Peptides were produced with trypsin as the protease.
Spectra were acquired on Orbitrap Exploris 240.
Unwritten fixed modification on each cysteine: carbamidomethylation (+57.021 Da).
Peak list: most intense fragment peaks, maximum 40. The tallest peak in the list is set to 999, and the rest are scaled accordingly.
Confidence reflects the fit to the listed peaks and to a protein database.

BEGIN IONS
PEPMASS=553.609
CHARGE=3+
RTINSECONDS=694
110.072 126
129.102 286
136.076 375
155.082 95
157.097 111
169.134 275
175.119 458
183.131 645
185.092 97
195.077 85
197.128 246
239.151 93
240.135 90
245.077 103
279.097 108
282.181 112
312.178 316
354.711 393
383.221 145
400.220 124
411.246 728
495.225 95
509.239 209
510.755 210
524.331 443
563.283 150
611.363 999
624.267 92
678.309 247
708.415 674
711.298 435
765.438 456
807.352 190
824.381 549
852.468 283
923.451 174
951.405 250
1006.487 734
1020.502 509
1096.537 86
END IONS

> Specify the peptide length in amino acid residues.
A total of 14 residues.

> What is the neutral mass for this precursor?
With 1.00728 as the proton mass, (m/z − 1.00728) × 3 = 1657.805 Da.

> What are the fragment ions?
175.119,y1 +R
312.178,y2 +H
411.246,y3 +V
524.331,y4 +I
611.363,y5 +S
708.415,y6 +P
354.711,y6++
765.438,y7 +G
383.221,y7++
852.468,y8 +S
678.309,b5
807.352,b6 +E
951.405,b8 +SG
239.151,b2-H2O
240.135,b2-NH3
185.092,b3-NH3++
155.082,internal GP
110.072,H immonium
136.076,Y immonium

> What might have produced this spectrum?
  KQEYEESGPSIVHR (99%)

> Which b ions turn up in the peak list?
b5, b6 and b8.